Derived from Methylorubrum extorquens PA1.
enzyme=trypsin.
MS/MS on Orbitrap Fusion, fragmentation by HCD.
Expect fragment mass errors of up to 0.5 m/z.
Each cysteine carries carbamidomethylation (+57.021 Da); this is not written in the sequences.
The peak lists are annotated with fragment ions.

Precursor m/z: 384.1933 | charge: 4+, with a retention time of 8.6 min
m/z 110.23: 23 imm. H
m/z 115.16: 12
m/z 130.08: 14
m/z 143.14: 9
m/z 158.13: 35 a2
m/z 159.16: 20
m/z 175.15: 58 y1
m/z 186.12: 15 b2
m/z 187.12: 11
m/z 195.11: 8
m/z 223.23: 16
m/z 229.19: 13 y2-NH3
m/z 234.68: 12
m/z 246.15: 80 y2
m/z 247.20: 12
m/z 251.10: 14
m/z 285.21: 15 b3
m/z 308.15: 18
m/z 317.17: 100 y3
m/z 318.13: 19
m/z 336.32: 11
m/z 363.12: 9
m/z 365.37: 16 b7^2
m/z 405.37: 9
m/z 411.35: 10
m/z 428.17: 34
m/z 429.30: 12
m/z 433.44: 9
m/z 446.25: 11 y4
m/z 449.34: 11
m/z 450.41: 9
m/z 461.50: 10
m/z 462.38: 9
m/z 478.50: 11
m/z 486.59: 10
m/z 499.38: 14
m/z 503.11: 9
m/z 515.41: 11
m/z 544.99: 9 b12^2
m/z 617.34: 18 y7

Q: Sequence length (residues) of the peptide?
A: 16 residues long.

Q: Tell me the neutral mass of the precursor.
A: 1532.744 Da, found by subtracting 1.00728 from the m/z and multiplying the difference by 4.

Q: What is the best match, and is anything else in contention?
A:
* NAVHIGHSTGGGEAAR 0.99